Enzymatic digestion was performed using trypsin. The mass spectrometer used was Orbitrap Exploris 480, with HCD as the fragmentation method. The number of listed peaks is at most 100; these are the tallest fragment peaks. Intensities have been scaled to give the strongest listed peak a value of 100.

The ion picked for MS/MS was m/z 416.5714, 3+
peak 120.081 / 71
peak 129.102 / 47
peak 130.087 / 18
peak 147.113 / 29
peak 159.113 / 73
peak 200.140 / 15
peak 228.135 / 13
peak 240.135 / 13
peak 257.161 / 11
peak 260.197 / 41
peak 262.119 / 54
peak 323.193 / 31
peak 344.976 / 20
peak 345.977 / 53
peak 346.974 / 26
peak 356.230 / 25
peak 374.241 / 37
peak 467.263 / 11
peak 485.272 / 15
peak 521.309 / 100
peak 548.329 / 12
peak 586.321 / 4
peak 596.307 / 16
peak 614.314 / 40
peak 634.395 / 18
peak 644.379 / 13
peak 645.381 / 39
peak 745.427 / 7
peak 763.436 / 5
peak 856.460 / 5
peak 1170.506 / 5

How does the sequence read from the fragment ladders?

The precursor appears at m/z 416.5714 with charge 3+; its neutral mass is 1246.692 Da.

y-ion series, C-terminus onward, starting at 19.018 (water plus a proton):
y1 147.113: +128.095 = K
y2 260.197: +113.084 = L/I
y3 374.241: +114.044 = N
y4 521.309: +147.068 = F
y5 634.395: +113.086 = L/I
y6 763.436: +129.041 = E
Delta (MH+ - last y): 484.26 = an unread stretch

b series, read from the N-terminus, starting from a proton (1.007):
b2 257.161: +256.154 = a gap consistent with K + Q
b3 356.230: +99.069 = V
b4 485.272: +129.042 = E
b5 614.314: +129.042 = E

Together the steps give {256.154}VEELFNLK, with each open stretch written as its mass. Mass does not tell L from I, so L stands for either.

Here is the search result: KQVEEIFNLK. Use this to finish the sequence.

The gap of 256.154 is KQ, calculated 256.154.
Its calculated mass is 1246.692 Da, and the precursor gives 1246.692.

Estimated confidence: almost certain
Peaks accounted for: 120.081 b2-H2O++, 129.102 y1-H2O, 130.087 y1-NH3, 147.113 y1, 200.140 int QV-CO, 228.135 int QV, 240.135 b2-NH3, 257.161 b2, 260.197 y2, 262.119 int FN, 356.230 b3, 374.241 y3, 467.263 b4-H2O, 485.272 b4, 521.309 y4, 586.321 a5, 596.307 b5-H2O, 614.314 b5, 634.395 y5, 745.427 y6-H2O, 763.436 y6, 856.460 b7-H2O